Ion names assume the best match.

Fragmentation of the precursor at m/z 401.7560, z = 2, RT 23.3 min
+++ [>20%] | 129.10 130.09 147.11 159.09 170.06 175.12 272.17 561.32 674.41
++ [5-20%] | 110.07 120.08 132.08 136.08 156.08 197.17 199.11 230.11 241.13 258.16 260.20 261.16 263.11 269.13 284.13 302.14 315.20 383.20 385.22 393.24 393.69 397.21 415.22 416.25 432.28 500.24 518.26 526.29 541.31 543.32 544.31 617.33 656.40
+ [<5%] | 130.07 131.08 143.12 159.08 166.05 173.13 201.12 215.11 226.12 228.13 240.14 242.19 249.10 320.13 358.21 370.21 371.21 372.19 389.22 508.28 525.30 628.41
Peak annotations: 147.11: y1 +K; 260.20: y2 +I; 432.28: y4 +TA; 561.32: y5 +E; 674.41: y6 +I; 242.19: b2 +KI; 543.32: b5 +ETA; 656.40: b6 +I; 129.10: y1-H2O; 130.09: y1-NH3; 525.30: b5-H2O; 526.29: b5-NH3; 628.41: a6; 393.24: parent-NH3^2+; 284.13: int ETA-H2O; 302.14: int ETA; 415.22: int IETA
Possible peptides:
1. KIETAIK (highly likely)
Mods: none
Error: +1.8 ppm
Matched intensity: 45%
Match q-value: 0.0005
Protein match: Annexin (anxa2b, A8E5G1)
Position in protein: 40-46
Observed mass: 801.497 Da
Order not fixed by the main ion series: T4-A5

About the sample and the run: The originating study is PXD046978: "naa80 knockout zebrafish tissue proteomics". The sample under study is from Danio rerio. Recorded for this sample: material: gut; genotype: wild type. The protein sample was treated with trypsin for digestion. Setup: Orbitrap Exploris 480, HCD.